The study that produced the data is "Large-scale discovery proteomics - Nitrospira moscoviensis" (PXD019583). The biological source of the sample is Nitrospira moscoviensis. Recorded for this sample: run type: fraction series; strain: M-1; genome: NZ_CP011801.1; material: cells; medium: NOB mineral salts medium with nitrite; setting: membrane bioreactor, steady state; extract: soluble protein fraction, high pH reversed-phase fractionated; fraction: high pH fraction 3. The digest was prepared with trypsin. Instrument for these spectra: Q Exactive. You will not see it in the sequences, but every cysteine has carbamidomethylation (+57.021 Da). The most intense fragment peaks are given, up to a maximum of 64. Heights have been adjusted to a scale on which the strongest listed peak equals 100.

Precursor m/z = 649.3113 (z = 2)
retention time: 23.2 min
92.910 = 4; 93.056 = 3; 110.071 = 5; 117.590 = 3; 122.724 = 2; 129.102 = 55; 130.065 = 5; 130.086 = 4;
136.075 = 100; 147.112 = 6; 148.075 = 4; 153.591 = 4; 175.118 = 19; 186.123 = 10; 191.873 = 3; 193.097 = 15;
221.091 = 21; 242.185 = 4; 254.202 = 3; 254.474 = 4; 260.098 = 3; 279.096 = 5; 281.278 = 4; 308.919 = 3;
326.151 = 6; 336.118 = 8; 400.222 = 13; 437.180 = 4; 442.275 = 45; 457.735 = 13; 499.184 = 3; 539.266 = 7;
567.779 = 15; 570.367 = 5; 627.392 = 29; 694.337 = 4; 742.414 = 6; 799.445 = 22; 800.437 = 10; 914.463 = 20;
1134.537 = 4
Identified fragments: y1 at 175.118; y4 at 442.275; y5 at 570.367; y6 at 627.392; y7 at 742.414; y8 at 799.445; y8^2+ at 400.222; y9 at 914.463; y9^2+ at 457.735; y10^2+ at 539.266; y11 at 1134.537; y11^2+ at 567.779; b2 at 221.091; b4 at 499.184; a2 at 193.097; internal-GK at 186.123; internal-YD at 279.096; internal-GYD at 336.118; imm Y at 136.075
Proposed sequence: YGYDGDGKPAVR
Estimated probability: 99%
PTMs: none
Elemental formula: C57H84N16O19
Monoisotopic mass: 1296.6099 Da
Precursor mass error: -1.4 ppm
Matched intensity: 72%
Bond coverage: 9 of 11
Order taken from the database: P9-V11